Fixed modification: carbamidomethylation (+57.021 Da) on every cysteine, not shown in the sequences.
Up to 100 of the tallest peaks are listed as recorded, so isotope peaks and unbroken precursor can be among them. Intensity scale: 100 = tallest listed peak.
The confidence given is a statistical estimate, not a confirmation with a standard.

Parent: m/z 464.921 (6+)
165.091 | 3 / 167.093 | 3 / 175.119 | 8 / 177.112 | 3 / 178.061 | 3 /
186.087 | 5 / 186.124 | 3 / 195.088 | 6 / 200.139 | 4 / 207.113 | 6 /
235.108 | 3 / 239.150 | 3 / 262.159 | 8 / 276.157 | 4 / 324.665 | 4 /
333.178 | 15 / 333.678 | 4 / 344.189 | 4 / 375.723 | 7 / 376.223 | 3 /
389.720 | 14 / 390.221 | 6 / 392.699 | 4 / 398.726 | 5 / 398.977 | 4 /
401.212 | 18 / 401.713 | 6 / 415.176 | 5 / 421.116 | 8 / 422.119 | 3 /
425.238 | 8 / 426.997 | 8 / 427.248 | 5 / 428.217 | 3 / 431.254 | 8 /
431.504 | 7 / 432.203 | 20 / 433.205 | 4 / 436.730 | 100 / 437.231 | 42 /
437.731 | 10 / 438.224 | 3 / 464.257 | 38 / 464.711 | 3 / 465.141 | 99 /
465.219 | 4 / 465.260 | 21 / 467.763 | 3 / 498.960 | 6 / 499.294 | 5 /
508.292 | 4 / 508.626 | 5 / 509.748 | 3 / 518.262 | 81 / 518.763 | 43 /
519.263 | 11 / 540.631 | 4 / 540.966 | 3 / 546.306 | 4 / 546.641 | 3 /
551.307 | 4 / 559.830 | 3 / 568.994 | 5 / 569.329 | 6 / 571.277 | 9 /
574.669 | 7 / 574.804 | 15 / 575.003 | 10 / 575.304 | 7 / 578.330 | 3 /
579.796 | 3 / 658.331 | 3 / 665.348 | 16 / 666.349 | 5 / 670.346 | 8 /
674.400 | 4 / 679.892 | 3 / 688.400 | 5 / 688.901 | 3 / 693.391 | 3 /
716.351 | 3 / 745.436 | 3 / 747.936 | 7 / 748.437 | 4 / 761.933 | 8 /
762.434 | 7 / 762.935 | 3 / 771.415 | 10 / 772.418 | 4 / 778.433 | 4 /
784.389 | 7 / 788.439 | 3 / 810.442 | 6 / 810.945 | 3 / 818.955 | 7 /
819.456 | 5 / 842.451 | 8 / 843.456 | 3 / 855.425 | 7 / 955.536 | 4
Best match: GHRSLNLALRKEFNLYANVRPCR (firm, 99%)
Chemical formula: C121H198N42O32S | Theoretical neutral mass: 2783.4878 Da | Matched intensity: 62% | Bonds covered: 16 of 22 | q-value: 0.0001 | Organism: Drosophila melanogaster | Measured neutral mass: 2783.482 Da | Order not shown by the fragments: G1-H2, R3-S4, L9-R10, K11-E12, V19-R20, P21-C22
Annotation:
  175.119 y1
  432.203 y3
  344.189 y5^2+
  401.212 y6^2+
  436.730 y7^2+
  518.262 y8^2+
  574.804 y9^2+
  195.088 b2
  438.224 b4
  551.307 b5
  276.157 b5^2+
  665.348 b6
  333.178 b6^2+
  778.433 b7
  389.720 b7^2+
  425.238 b8^2+
  559.830 b10^2+
  688.400 b12^2+
  761.933 b13^2+
  508.292 b13^3+
  818.955 b14^2+
  546.306 b14^3+
  415.176 y3-17
  571.277 y4-17
  670.346 y5-17
  784.389 y6-17
  392.699 y6-17^2+
  855.425 y7-17
  428.217 y7-17^2+
  509.748 y8-17^2+
  324.665 b6-17^2+
  679.892 b12-17^2+
  810.442 b14-17^2+
  167.093 a2
  186.087 int AN
  207.113 int YA-28
  235.108 int YA
  333.678 b6^2+ M+1
  390.221 b7^2+ M+1
  401.713 y6^2+ M+1
  433.205 y3 M+1
  437.231 y7^2+ M+1
  437.731 y7^2+ M+2
  508.626 b13^3+ M+1
  518.763 y8^2+ M+1
  519.263 y8^2+ M+2
  546.641 b14^3+ M+1
  575.304 y9^2+ M+1
  666.349 b6 M+1
  688.901 b12^2+ M+1
  762.434 b13^2+ M+1
  762.935 b13^2+ M+2
  810.945 b14-17^2+ M+1
  819.456 b14^2+ M+1

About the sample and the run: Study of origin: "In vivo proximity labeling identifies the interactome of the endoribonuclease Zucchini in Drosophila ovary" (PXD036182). Origin (species): Drosophila melanogaster. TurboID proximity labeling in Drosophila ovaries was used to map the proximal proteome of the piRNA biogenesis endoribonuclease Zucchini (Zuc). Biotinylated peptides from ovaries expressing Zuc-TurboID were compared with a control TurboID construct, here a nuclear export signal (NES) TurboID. The digest was prepared with trypsin. The peptide ions were fragmented by HCD; the mass spectrometer was Orbitrap Eclipse.